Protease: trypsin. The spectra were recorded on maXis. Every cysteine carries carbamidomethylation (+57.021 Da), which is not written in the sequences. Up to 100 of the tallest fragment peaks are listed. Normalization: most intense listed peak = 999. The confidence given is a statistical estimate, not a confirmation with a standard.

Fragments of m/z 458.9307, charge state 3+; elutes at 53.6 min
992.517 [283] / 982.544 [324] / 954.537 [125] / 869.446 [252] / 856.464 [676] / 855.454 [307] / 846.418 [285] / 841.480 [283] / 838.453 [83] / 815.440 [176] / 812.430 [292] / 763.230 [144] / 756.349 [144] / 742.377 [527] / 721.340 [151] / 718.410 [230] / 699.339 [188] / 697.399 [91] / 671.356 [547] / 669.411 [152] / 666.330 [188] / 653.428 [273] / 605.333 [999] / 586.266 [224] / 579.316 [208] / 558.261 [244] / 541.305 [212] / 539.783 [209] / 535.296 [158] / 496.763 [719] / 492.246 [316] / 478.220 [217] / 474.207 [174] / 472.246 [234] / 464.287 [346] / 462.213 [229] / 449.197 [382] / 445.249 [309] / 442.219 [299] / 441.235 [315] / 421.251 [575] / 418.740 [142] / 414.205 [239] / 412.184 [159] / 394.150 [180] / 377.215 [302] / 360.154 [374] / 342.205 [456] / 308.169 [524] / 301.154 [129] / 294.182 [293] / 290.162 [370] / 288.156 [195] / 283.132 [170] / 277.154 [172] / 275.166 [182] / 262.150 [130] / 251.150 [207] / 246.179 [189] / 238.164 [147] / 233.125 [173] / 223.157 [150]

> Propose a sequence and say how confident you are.
1) VIGLHLYDGLFK (very high)

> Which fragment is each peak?
- 496.76: y8²⁺
- 742.38: y6
- 290.16: y5²⁺
- 464.29: y4
- 855.45: y7
- 294.18: y2
- 992.52: y8
- 541.31: b10²⁺
- 579.32: y5
- 277.15: y2-NH3